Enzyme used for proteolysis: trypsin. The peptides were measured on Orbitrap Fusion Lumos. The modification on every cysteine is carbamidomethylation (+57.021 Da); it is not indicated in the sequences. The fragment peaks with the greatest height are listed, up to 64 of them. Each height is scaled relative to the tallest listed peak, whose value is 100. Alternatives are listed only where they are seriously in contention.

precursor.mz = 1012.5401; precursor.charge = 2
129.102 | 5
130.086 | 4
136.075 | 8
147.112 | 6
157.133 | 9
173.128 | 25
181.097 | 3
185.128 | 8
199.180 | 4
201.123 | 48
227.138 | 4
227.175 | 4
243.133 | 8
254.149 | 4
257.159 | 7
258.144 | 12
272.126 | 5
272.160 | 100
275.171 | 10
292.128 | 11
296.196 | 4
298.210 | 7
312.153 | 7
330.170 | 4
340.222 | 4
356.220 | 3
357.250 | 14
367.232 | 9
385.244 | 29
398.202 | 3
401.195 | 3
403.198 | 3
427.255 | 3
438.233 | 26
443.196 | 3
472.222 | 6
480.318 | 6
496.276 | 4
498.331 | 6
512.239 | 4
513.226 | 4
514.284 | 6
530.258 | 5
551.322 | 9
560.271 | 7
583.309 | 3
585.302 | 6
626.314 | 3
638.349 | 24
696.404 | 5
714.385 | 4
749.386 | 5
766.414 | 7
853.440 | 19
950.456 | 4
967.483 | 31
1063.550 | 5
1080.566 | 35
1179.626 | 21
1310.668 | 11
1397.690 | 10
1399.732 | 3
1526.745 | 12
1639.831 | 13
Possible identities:
1) SLAILESMVLNSQSLYQK (high)
Chemical formula: C89H150N22O29S
Calculated monoisotopic mass: 2023.0660 Da
Precursor error: -0.2 ppm
Explained intensity: 83%
Fragment assignments: 272.160 (b3) | 201.123 (b2) | 1080.566 (y9) | 967.483 (y8) | 385.244 (b4) | 438.233 (y3) | 173.128 (a2) | 638.349 (y5) | 1179.626 (y10) | 853.440 (y7) | 357.250 (a4) | 1639.831 (y14) | 1526.745 (y13) | 258.144 (y2-NH3) | 1310.668 (y11) | 292.128 (internal YQ) | 275.171 (y2) | 367.232 (b4-H2O) | 551.322 (y4) | 157.133 (internal LA-CO) | 185.128 (internal LA) | 136.075 (immonium Y) | 243.133 (internal LE) | 257.159 (y2-H2O) | 298.210 (internal LAI) | 766.414 (y6) | 480.318 (b5-H2O) | 147.112 (y1) | 498.331 (b5) | 129.102 (y1-H2O) | 749.386 (y6-NH3) | 130.086 (y1-NH3) | 254.149 (b3-H2O) | 950.456 (y8-NH3) | 199.180 (internal IL-CO) | 227.175 (internal IL) | 356.220 (internal ILE) | 427.255 (internal AILE)